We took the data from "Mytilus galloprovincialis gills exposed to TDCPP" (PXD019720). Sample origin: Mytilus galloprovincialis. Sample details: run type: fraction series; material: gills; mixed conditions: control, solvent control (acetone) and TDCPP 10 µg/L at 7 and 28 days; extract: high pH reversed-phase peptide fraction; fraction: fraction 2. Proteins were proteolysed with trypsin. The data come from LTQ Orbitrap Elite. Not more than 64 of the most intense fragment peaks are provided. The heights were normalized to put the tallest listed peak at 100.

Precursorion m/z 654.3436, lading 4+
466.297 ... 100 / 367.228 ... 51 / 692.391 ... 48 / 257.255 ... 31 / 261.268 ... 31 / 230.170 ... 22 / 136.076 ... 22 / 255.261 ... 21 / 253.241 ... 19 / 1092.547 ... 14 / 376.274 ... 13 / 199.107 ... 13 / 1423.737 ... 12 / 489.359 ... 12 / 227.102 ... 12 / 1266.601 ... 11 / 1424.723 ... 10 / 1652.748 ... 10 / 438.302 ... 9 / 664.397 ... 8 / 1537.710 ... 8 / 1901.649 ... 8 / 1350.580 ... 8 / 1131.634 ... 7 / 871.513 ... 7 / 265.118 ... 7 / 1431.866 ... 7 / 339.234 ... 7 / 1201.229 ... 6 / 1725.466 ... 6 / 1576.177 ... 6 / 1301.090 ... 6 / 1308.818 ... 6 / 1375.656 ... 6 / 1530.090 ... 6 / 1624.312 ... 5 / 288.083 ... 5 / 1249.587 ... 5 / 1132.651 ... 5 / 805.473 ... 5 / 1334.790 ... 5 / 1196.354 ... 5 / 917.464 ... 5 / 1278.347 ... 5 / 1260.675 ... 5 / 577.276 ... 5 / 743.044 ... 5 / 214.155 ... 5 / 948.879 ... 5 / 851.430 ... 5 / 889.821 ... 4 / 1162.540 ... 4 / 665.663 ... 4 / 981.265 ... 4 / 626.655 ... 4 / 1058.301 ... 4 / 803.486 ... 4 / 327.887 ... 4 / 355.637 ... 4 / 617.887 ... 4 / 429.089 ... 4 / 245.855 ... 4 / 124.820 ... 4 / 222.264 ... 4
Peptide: (tmt)-HVPEIDGDVYENEENRIK(tmt) - 99%
Precursor error: +0.5 ppm
Cleavages seen: 10 of 17
Observed mass: 2613.345 Da
Stretches of unproven order: P3-E4, D6-D8, N12-R16
Annotated peaks: 466.30: b_2 | 367.23: b_1 | 692.39: b_4 | 230.17: intact tag | 136.08: imm. Y | 1092.55: b_8 | 376.27: y_1 | 199.11: PE-CO internal | 1423.74: y_9 | 489.36: y_2 | 227.10: PE internal | 438.30: a_2 | 664.40: a_4 | 1131.63: y_7 | 871.51: y_5-NH3 | 339.23: a_1 | 288.08: DGD internal | 805.47: b_5 | 1260.68: y_8